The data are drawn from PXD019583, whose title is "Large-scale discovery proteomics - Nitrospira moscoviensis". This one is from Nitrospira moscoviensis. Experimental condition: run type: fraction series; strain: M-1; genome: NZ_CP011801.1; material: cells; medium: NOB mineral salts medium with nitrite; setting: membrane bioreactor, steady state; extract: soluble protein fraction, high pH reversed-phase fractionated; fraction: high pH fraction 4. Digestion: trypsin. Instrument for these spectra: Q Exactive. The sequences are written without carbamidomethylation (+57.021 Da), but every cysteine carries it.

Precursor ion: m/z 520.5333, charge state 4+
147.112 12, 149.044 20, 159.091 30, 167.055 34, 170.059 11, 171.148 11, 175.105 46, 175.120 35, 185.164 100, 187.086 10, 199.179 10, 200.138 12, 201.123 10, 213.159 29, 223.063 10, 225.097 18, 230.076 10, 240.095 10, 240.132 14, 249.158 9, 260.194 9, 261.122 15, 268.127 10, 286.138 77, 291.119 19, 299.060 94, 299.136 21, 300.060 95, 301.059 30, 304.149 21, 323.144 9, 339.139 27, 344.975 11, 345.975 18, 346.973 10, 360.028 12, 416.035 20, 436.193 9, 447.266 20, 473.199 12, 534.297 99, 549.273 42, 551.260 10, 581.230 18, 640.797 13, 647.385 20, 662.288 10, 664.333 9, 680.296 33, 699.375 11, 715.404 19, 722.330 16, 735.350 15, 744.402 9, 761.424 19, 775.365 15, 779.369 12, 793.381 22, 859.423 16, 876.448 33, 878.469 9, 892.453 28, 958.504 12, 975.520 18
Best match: LVEEGHQVIVVDNLSSGKR
Confidence: 0.99
Chemical formula: C89H151N27O30 | Theoretical neutral mass: 2078.1120 Da | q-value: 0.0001 | From protein: Putative UDP-glucose 4-epimerase (NITMOv2_4165, A0A0K2GHX0) | Position in protein: 20-38 | Protein's organism: Nitrospira moscoviensis | Order taken from the database: L1-V2, E3-Q7, I9-V10, S16-K18
Fragment matches:
ion	m/z
y(1)	175.12
a(2)	185.16
b(2)	213.16
int GHQ	323.14
y(4)	447.27
y(5)	534.30
y(6)	647.39
y(7)-NH3	744.40
y(7)	761.42
b(7)-H2O	775.37
b(7)	793.38
y(8)-NH3	859.42
y(8)	876.45
b(8)	892.45
y(9)-NH3	958.50
y(9)	975.52